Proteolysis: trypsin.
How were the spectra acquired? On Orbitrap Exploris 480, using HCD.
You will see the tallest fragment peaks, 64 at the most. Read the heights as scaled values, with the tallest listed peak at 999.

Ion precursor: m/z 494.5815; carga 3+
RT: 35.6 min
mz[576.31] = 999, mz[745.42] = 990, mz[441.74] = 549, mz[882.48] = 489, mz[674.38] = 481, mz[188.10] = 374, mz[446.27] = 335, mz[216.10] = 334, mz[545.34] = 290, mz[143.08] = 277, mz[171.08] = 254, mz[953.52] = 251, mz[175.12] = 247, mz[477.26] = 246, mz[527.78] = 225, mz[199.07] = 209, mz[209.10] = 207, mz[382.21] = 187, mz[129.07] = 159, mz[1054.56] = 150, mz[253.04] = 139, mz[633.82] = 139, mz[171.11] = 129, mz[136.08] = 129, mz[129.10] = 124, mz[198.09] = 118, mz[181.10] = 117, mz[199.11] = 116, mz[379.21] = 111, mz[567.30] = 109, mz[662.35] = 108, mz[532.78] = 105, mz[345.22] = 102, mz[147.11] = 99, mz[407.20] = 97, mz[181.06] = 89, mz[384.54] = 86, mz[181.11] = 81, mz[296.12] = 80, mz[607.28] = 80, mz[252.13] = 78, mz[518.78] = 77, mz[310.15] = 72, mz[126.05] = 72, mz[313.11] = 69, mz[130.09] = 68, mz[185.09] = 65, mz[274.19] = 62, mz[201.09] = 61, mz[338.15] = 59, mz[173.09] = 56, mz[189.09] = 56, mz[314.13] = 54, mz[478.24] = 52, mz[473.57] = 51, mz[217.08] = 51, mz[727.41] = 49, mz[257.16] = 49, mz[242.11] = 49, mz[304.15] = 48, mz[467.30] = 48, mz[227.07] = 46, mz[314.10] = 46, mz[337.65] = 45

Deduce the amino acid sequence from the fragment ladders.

Precursor neutral mass is 1480.723 Da (m/z 494.5815, charge state 3+).

y ions in order from the C-terminus, measured from water plus a proton (19.018):
y1 175.12: +156.10 = R
y2 274.19: +99.07 = V
y3 345.22: +71.03 = A
y4 446.27: +101.05 = T
y5 545.34: +99.07 = V
y6 674.38: +129.04 = E
y7 745.42: +71.04 = A
y8 882.48: +137.06 = H
y9 953.52: +71.04 = A
y10 1054.56: +101.04 = T
Remaining mass between the last y ion and MH+: 427.17 = a gap (residues unknown)

Sequence with mass gaps: {427.17}TAHAEVTAVR.

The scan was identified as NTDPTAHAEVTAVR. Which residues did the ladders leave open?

NTDP weighs 427.170, for the gap of 427.17.
Its calculated mass is 1480.727 Da, and the precursor gives 1480.723.

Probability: 0.99
Assigned peaks:
  175.12 y1
  274.19 y2
  345.22 y3
  446.27 y4
  545.34 y5
  674.38 y6
  745.42 y7
  882.48 y8
  441.74 y8^2+
  953.52 y9
  477.26 y9^2+
  1054.56 y10
  527.78 y10^2+
  576.31 y11^2+
  384.54 y11^3+
  633.82 y12^2+
  216.10 b2
  257.16 y2-NH3
  727.41 y7-H2O
  518.78 y10-H2O^2+
  567.30 y11-H2O^2+
  198.09 b2-H2O
  199.07 b2-NH3
  313.11 b3-H2O
  314.10 b3-NH3
  188.10 a2
  171.11 int(AV)
  173.09 int(TA)
  181.10 int(PT-H2O)
  181.11 int(AH-CO)
  189.09 int(TD-CO)
  199.11 int(PT)
  201.09 int(AE)
  209.10 int(AH)
  217.08 int(TD)
  296.12 int(TDP-H2O)
  310.15 int(TAH)
  314.13 int(TDP)
  338.15 int(HAE)
  407.20 int(PTAH)
  478.24 int(PTAHA)
  607.28 int(PTAHAE)